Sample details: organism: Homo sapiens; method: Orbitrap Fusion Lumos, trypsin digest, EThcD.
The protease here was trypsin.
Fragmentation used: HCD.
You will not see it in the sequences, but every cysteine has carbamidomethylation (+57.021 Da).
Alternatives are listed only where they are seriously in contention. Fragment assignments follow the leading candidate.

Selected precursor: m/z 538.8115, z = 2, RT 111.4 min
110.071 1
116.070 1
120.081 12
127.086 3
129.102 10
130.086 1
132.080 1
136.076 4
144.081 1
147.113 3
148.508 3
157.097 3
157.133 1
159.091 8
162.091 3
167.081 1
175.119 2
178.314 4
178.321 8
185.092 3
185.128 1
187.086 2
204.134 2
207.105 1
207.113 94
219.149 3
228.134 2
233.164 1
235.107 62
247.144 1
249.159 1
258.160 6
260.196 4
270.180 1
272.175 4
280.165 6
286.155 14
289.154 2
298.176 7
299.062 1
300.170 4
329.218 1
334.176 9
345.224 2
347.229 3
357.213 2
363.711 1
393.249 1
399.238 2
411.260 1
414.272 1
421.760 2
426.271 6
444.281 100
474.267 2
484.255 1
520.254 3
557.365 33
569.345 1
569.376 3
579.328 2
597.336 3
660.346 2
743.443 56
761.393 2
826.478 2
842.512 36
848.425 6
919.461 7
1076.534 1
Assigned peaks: 120.081 is immonium F, 129.102 is y1-H2O, 130.086 is y1-NH3, 147.113 is y1, 157.097 is int(PS-CO), 159.091 is immonium W, 167.081 is int(PS-H2O), 185.092 is int(PS), 207.113 is a2, 219.149 is int(FV-CO), 235.107 is b2, 247.144 is int(FV), 258.160 is int(VW-CO), 260.196 is y2, 270.180 is y5-H2O++, 272.175 is int(WI-CO), 280.165 is int(IPS-H2O), 286.155 is int(VW), 298.176 is int(IPS), 300.170 is int(WI), 329.218 is y3-H2O, 334.176 is b3, 347.229 is y3, 363.711 is y6-NH3++, 399.238 is int(VWI), 411.260 is int(IPSI), 421.760 is y7++, 426.271 is y4-H2O, 444.281 is y4, 484.255 is int(WIPS), 520.254 is b4, 557.365 is y5, 743.443 is y6, 842.512 is y7
Best candidate: SFVWIPSIK [high]
Elemental formula: C54H81N11O12
Monoisotopic mass: 1075.6066 Da
Precursor mass error: +1.7 ppm
Explained intensity: 86%
Order not fixed by the main ion series: S1-F2